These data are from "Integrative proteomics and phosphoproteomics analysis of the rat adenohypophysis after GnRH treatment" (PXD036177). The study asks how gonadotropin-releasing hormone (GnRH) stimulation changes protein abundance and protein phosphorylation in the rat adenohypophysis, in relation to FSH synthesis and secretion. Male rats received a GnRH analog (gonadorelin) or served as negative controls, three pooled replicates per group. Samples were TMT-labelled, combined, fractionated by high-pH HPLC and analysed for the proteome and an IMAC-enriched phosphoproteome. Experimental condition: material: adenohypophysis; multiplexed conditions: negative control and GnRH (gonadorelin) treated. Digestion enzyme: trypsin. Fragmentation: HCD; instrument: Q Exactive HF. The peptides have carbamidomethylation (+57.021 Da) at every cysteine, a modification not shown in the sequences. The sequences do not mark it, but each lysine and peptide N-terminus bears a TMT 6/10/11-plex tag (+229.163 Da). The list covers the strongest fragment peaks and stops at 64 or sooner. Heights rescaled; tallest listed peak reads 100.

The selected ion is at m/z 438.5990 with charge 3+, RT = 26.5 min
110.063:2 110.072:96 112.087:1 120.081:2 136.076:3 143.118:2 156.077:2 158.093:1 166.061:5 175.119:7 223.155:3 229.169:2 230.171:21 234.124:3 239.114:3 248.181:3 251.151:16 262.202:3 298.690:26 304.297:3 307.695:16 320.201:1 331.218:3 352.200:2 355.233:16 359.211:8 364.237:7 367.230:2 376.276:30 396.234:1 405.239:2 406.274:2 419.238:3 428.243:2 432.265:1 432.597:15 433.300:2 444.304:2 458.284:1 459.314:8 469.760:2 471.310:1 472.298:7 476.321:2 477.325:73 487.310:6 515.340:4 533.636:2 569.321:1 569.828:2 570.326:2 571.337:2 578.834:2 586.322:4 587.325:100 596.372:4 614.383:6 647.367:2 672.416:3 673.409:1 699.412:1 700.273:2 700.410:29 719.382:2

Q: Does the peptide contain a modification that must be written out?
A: Modifications to report: none.

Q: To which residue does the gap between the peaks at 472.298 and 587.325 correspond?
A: That is a gap of 115.027, so it matches aspartate (D) (residue mass 115.027).

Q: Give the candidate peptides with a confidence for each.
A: EIDLHTK
Match confidence: 99%

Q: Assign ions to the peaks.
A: 587.325 [b3], 110.072 [imm(H)], 477.325 [y2], 376.276 [y1], 700.410 [b4], 298.690 [y3-H2O++], 230.171 [intact tag], 355.233 [y4-H2O++], 251.151 [int. LH], 307.695 [y3++], 432.597 [parent-H2O+++], 359.211 [b1], 459.314 [y2-H2O], 472.298 [b2], 364.237 [y4++], 614.383 [y3], 596.372 [y3-H2O], 672.416 [a4], 419.238 [b5++], 239.114 [int. HT], 223.155 [int. LH-CO], 331.218 [a1], 444.304 [a2], 352.200 [int. LHT], 469.760 [b6++]

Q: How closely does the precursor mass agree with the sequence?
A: theoretical_mz=438.5992; error=-0.4 ppm.